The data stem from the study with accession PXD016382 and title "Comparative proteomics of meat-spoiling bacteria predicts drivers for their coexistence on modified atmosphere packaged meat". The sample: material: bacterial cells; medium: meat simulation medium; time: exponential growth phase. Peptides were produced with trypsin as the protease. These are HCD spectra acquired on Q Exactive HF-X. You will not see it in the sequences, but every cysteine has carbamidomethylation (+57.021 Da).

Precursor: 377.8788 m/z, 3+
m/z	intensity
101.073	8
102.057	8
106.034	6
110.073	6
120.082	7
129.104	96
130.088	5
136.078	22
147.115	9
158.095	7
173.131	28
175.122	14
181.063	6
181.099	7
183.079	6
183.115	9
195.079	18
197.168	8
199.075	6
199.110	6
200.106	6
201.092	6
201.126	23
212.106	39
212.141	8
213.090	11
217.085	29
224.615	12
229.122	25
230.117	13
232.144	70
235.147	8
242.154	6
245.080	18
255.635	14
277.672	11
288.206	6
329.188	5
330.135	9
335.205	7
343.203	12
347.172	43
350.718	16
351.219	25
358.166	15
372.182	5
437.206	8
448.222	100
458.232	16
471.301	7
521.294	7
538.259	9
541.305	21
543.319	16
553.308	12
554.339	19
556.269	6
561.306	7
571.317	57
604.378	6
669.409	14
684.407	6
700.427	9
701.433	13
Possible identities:
  KAEELITN[Deamidated]GR (very high, 99%)
Modified residues: deamidation on N8 | Monoisotopic mass: 1130.5932 Da | Precursor error: +18.9 ppm | Intensity explained: 38% | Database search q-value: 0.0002 | Source protein: Pseudouridine synthase (rluB, A0A1D2LJ05) | Position in protein: 18-27 | Measured neutral mass: 1130.615 Da
Labelled peaks:
101.073	8	?
102.057	8	immonium E
106.034	6	?
110.073	6	?
120.082	7	?
129.104	96	?
130.088	5	?
136.078	22	?
147.115	9	?
158.095	7	y1-NH3
173.131	28	?
175.122	14	y1
181.063	6	?
181.099	7	?
183.079	6	?
183.115	9	b2-NH3
195.079	18	?
197.168	8	?
199.075	6	?
199.110	6	?
200.106	6	?
201.092	6	?
201.126	23	?
212.106	39	?
212.141	8	?
213.090	11	?
217.085	29	?
224.615	12	y4(2+)
229.122	25	?
230.117	13	?
232.144	70	y2
235.147	8	?
242.154	6	?
245.080	18	?
255.635	14	?
277.672	11	?
288.206	6	?
329.188	5	b3
330.135	9	internal AEE
335.205	7	?
343.203	12	?
347.172	43	y3
350.718	16	?
351.219	25	?
358.166	15	?
372.182	5	internal EEL
437.206	8	?
448.222	100	y4
458.232	16	b4
471.301	7	?
521.294	7	?
538.259	9	?
541.305	21	?
543.319	16	a5
553.308	12	b5-H2O
554.339	19	?
556.269	6	?
561.306	7	y5
571.317	57	b5
604.378	6	?
669.409	14	?
684.407	6	b6
700.427	9	?
701.433	13	?